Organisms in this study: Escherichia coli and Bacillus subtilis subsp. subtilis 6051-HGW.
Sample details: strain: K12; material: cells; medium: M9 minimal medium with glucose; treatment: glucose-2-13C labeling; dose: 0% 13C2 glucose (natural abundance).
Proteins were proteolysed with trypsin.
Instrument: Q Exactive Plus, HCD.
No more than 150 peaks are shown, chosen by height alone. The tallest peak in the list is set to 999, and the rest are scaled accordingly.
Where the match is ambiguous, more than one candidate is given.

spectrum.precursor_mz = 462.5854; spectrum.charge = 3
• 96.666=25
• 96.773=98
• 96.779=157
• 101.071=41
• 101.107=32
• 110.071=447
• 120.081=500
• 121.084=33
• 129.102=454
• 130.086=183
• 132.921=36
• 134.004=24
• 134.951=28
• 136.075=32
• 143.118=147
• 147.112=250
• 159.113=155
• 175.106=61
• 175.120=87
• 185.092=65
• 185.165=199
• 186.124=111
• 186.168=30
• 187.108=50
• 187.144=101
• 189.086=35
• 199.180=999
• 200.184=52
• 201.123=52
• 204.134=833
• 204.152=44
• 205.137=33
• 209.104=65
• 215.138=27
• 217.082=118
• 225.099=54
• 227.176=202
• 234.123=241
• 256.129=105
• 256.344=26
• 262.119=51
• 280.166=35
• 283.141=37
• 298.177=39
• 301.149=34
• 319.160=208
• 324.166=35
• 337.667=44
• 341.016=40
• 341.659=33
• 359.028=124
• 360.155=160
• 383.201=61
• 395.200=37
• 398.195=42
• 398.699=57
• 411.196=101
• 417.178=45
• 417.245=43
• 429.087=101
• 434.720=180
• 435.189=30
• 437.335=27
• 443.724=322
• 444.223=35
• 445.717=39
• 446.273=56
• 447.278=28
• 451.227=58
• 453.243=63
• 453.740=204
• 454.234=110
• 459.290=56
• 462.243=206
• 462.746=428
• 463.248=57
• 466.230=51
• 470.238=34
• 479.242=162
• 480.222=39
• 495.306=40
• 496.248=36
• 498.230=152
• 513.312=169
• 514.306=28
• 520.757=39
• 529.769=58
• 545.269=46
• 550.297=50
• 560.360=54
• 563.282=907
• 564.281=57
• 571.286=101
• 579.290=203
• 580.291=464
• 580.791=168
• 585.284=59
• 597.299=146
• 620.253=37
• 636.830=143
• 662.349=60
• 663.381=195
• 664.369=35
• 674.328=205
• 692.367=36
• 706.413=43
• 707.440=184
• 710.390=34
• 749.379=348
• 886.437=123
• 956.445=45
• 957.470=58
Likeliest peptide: LLTTAHSVPFDGK (99%)
PTMs: none | Monoisotopic mass: 1384.7351 Da | Precursor mass error: -0.5 ppm | Explained intensity: 60% | Bonds covered: 12 of 12 | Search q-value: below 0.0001 | Protein: Enterobactin synthase component F (entF, Q8XBV9) | Species: Escherichia coli | Observed mass: 1384.734 Da
Fragment matches: 101.107 = immonium K, 110.071 = immonium H, 120.081 = immonium F, 121.084 = immonium F isotope, 129.102 = y1-H2O, 130.086 = y1-NH3, 147.112 = y1, 186.124 = y2-H2O, 187.108 = y2-NH3, 187.144 = internal LT-CO, 199.180 = a2, 200.184 = a2 isotope, 204.134 = y2, 205.137 = y2 isotope, 209.104 = internal AH, 215.138 = internal LT, 225.099 = internal HS, 227.176 = b2, 301.149 = y3-H2O, 319.160 = y3, 324.166 = internal HSV, 360.155 = internal PFD, 395.200 = internal AHSV, 411.196 = internal TTAH, 417.178 = internal PFDG, 434.720 = y8-H2O++, 443.724 = y8++, 444.223 = y8++ isotope, 466.230 = y4, 470.238 = y9-H2O++, 479.242 = y9++, 520.757 = y10-H2O++, 529.769 = y10++, 545.269 = y5-H2O, 563.282 = y5, 564.281 = y5 isotope, 571.286 = y11-H2O++, 580.291 = y11++, 580.791 = y11++ isotope, 636.830 = y12++, 662.349 = y6, 749.379 = y7, 886.437 = y8, 957.470 = y9